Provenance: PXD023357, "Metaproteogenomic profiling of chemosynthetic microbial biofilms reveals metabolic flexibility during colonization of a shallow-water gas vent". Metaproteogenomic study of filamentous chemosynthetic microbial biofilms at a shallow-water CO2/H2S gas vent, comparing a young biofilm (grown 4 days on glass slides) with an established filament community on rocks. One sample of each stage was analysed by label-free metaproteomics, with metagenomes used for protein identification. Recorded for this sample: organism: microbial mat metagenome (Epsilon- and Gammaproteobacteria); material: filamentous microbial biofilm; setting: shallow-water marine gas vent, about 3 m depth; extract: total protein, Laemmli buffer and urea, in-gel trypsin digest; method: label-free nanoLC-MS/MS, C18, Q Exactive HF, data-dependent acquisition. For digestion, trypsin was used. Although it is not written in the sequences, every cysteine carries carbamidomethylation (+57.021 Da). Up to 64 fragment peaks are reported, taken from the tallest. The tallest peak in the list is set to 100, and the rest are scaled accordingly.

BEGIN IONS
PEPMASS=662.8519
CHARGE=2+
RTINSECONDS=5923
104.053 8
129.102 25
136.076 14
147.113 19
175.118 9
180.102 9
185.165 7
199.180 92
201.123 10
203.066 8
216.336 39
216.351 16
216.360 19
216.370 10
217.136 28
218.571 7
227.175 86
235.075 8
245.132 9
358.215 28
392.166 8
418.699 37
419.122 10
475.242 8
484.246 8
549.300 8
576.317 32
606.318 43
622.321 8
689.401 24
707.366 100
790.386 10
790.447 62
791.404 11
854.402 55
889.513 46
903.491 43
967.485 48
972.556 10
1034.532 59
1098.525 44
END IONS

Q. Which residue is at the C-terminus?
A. It is arginine (R).

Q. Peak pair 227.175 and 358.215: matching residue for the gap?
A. The gap comes to 131.040. The residue that fits is methionine (M), residue mass 131.040.

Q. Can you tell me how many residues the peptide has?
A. Residue count: 12.

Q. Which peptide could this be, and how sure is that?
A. LIMLM(ox)TGSSSIR, probability 99%

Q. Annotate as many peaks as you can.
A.
- immonium M, 104.05
- y1, 175.12
- a2, 199.18
- int. SI, 201.12
- int. IM-28, 217.14
- b2, 227.18
- int. IM, 245.13
- b3, 358.22
- int. MLM(ox), 392.17
- y8-18^2+, 418.70
- y9-18^2+, 475.24
- y9^2+, 484.25
- y5, 549.30
- y6, 606.32
- y7, 707.37
- y8, 854.40
- y9-64, 903.49
- y9, 967.49
- y10-64, 1034.53
- y10, 1098.53

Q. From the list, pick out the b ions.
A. b2 and b3.